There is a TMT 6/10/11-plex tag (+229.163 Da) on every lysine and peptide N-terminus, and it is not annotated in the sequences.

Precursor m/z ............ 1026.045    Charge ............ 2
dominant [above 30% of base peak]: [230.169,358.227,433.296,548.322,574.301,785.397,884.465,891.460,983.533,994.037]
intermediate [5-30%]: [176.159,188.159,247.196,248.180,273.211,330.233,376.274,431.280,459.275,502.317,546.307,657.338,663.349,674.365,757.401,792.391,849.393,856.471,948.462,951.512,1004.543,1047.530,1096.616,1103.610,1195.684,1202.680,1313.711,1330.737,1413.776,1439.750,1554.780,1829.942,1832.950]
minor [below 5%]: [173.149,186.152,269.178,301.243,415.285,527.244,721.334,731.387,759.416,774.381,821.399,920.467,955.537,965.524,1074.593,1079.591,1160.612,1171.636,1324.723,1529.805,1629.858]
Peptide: QTDM[Oxidation]QVVIVEDDGK
Est. probability: 90%
Other contenders: none close
Mods: oxidation on M4 | Share of listed intensity explained: 86% | Backbone bonds with an ion: 13 of 13 | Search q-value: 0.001 | Precursor neutral mass: 2050.075 Da | Residues the ladder does not order: none
Fragment ions:
mz,ion
376.274,y1
433.296,y2
548.322,y3
663.349,y4
792.391,y5
891.460,y6
1004.543,y7
1103.610,y8
1202.680,y9
1330.737,y10
358.227,b1
459.275,b2
574.301,b3
721.334,b4
849.393,b5
948.462,b6
1047.530,b7
1160.612,b8
415.285,y2-H2O
774.381,y5-H2O
1313.711,y10-NH3
1413.776,y11-CH4SO
1629.858,y13-CH4SO
657.338,b4-CH4SO
785.397,b5-CH4SO
884.465,b6-CH4SO
983.533,b7-CH4SO
1096.616,b8-CH4SO
1195.684,b9-CH4SO
1324.723,b10-CH4SO
1439.750,b11-CH4SO
1554.780,b12-CH4SO
330.233,a1
431.280,a2
546.307,a3
821.399,a5
920.467,a6
994.037,precursor-CH4SO++
230.169,intact tag

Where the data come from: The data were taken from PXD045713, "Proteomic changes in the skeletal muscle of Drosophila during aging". This one is from Drosophila melanogaster. The sample: run type: fraction series; strain: w1118; material: thorax (skeletal muscle), male; mixed conditions: age 1 week and 8 weeks; fraction: 3. Protein cleavage by trypsin. Spectra were recorded on Orbitrap Fusion using HCD fragmentation.